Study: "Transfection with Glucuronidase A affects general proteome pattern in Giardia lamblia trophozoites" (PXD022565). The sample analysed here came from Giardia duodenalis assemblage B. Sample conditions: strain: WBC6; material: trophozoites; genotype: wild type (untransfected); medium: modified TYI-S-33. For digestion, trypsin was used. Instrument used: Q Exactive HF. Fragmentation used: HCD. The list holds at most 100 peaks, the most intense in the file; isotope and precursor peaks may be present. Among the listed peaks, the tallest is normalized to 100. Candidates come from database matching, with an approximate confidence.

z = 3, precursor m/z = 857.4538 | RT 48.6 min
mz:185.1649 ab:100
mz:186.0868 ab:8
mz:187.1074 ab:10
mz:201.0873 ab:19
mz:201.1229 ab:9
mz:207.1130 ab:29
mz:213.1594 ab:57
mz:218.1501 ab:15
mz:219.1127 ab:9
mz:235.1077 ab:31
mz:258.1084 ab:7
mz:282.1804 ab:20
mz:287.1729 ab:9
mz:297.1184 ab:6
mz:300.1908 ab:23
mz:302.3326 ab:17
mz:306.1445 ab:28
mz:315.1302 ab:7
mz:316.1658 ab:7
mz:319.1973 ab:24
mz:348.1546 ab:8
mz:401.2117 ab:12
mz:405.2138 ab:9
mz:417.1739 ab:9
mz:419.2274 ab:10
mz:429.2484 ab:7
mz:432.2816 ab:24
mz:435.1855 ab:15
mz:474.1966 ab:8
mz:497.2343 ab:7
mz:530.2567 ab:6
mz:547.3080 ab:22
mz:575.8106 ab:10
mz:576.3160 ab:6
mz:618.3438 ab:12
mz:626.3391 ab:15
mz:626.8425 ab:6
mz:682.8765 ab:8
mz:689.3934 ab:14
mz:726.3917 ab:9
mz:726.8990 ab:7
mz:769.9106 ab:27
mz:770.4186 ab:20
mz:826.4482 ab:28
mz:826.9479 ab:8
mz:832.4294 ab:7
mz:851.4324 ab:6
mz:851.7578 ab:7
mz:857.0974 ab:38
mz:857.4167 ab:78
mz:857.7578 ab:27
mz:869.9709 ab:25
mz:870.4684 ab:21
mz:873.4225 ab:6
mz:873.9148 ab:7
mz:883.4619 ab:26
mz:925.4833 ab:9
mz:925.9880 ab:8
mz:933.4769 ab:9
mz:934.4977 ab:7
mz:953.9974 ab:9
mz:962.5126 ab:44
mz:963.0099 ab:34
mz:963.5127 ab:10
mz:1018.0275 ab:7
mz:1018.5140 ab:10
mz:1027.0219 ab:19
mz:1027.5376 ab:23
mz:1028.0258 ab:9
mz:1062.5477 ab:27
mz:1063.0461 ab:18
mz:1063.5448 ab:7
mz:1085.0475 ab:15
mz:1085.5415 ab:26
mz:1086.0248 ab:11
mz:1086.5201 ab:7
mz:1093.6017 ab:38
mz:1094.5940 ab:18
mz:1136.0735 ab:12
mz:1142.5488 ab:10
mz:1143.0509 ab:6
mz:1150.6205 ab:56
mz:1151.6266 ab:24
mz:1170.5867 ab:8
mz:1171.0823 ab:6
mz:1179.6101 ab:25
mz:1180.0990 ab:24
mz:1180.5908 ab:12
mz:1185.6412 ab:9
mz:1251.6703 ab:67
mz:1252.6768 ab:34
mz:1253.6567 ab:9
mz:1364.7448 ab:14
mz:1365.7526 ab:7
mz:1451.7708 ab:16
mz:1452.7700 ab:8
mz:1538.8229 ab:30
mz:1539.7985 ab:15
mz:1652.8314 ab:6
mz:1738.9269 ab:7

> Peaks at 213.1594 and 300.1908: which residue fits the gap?
The distance between the peaks is 87.0314, which fits the residue mass of serine (S), 87.0320.

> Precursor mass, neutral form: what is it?
In daltons, 2569.340, from (m/z − 1.00728) × 3.

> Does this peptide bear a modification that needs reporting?
None.

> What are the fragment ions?
a2 185.1649 | int(GQ) 186.0868 | int(VS) 187.1074 | int(AE) 201.0873 | y2-NH3 201.1229 | int(SF-CO) 207.1130 | b2 213.1594 | y2 218.1501 | int(FA) 219.1127 | int(SF) 235.1077 | int(AEG) 258.1084 | b3-H2O 282.1804 | int(EGQ-H2O) 297.1184 | b3 300.1908 | int(SFA) 306.1445 | int(EGQ) 315.1302 | y3 319.1973 | int(FAE) 348.1546 | y8-NH3^2 405.2138 | b4-H2O 429.2484 | y4 432.2816 | int(SFAE) 435.1855 | y5 547.3080 | y12^2 575.8106 | y12^2 M+1 576.3160 | y6 618.3438 | y13^2 626.3391 | y13^2 M+1 626.8425 | y14^2 682.8765 | y7 689.3934 | y15^2 726.3917 | y15^2 M+1 726.8990 | y16^2 769.9106 | y16^2 M+1 770.4186 | y8 826.4482 | b8 832.4294 | y18^2 869.9709 | y18^2 M+1 870.4684 | y9 883.4619 | y19-NH3^2 925.4833 | y19-NH3^2 M+1 925.9880 | y20-NH3^2 953.9974 | y20^2 962.5126 | y20^2 M+1 963.0099 | y20^2 M+2 963.5127 | y21-H2O^2 1018.0275 | y21-NH3^2 1018.5140 | y21^2 1027.0219 | y22^2 1062.5477 | y22^2 M+1 1063.0461 | y22^2 M+2 1063.5448 | y11 1093.6017 | y23^2 1136.0735 | y12 1150.6205 | y12 M+1 1151.6266 | y24-H2O^2 1170.5867 | y24-H2O^2 M+1 1171.0823 | y24^2 1179.6101 | y13 1251.6703 | y13 M+1 1252.6768 | y14 1364.7448 | y14 M+1 1365.7526 | y15 1451.7708 | y15 M+1 1452.7700 | y16 1538.8229 | y18 1738.9269

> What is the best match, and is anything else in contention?
IVSFAEGQSLSSITGPLGHAADITAK [0.99]

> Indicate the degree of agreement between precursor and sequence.
The theoretical m/z is 857.4535, which gives an error of +0.3 ppm.

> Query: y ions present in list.
y2, y3, y4, y5, y6, y7, y8, y9, y11, y12, y13, y14, y15, y16, y18, y20, y21, y22, y23 and y24.

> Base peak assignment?
The ion at m/z 185.1649 is a2, corresponding to the first 2 residues (IV), charge 1+, minus CO.